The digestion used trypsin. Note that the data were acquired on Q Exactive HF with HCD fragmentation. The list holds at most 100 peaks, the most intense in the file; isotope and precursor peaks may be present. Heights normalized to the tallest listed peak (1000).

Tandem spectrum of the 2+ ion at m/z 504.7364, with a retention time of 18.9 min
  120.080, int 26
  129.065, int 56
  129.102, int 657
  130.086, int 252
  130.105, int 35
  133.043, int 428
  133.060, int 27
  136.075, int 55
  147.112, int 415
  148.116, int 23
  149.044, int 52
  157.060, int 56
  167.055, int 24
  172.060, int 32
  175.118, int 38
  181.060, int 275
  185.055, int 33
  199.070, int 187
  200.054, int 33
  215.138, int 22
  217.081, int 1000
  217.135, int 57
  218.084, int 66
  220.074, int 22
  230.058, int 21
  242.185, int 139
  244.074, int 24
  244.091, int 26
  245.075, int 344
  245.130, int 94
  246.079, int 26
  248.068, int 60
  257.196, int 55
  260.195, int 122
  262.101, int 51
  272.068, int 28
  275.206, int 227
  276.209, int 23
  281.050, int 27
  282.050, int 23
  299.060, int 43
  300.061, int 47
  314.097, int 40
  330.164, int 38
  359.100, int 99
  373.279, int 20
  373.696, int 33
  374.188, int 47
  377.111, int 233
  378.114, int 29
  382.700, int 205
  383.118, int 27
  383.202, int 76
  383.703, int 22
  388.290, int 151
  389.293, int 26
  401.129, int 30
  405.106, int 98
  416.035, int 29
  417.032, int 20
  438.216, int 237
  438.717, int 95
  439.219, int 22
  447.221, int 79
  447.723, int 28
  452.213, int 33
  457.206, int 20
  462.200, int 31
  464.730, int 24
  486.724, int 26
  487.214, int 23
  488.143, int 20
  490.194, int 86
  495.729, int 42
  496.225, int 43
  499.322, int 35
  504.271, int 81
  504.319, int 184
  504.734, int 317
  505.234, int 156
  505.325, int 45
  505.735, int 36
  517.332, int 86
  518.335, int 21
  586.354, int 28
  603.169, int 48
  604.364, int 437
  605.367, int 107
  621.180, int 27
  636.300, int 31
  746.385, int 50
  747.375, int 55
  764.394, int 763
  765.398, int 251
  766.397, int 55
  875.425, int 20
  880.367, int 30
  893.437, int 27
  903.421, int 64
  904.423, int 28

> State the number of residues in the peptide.
Residue count: 8.

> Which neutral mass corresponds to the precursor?
1007.458 Da, from (m/z − 1.00728) × 2.

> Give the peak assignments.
[(147.112, "y1+ +K"), (275.206, "y2+ +K"), (388.290, "y3+ +L"), (517.332, "y4+ +E"), (604.364, "y5+ +S"), (764.394, "y6+ +C[Carbamidomethyl]"), (382.700, "y6++"), (893.437, "y7+ +E"), (447.221, "y7++"), (245.075, "b2+ +DE"), (405.106, "b3+ +C[Carbamidomethyl]"), (621.180, "b5+ +SE"), (129.102, "y1-H2O+"), (130.086, "y1-NH3+"), (257.196, "y2-H2O+"), (499.322, "y4-H2O+"), (586.354, "y5-H2O+"), (746.385, "y6-H2O+"), (373.696, "y6-H2O++"), (374.188, "y6-NH3++"), (875.425, "y7-H2O+"), (438.216, "y7-H2O++"), (603.169, "b5-H2O+"), (217.081, "a2+"), (377.111, "a3+"), (495.729, "prec-H2O++"), (496.225, "prec-NH3++"), (504.734, "prec++"), (220.074, "int(C[Carbamidomethyl]S-CO)"), (230.058, "int(C[Carbamidomethyl]S-H2O)"), (242.185, "int(LK)"), (248.068, "int(C[Carbamidomethyl]S)"), (330.164, "int(SEL)"), (490.194, "int(C[Carbamidomethyl]SEL)"), (133.043, "immonium C(cam)"), (130.105, "y1-H2O+ isotope"), (148.116, "y1+ isotope"), (218.084, "a2+ isotope"), (246.079, "b2+ isotope"), (276.209, "y2+ isotope"), (378.114, "a3+ isotope"), (383.202, "y6++ isotope"), (383.703, "y6++ 2nd isotope"), (389.293, "y3+ isotope"), (438.717, "y7-H2O++ isotope"), (439.219, "y7-H2O++ 2nd isotope"), (447.723, "y7++ isotope"), (505.234, "prec++ isotope"), (505.735, "prec++ 2nd isotope"), (518.335, "y4+ isotope"), (605.367, "y5+ isotope"), (765.398, "y6+ isotope"), (766.397, "y6+ 2nd isotope")]

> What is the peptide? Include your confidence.
DEC[Carbamidomethyl]SELKK
Match confidence: high, 99%

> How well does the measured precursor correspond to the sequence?
From the calculated m/z, 504.7370, an error of -1.1 ppm follows.

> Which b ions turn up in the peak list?
b2, b3 and b5.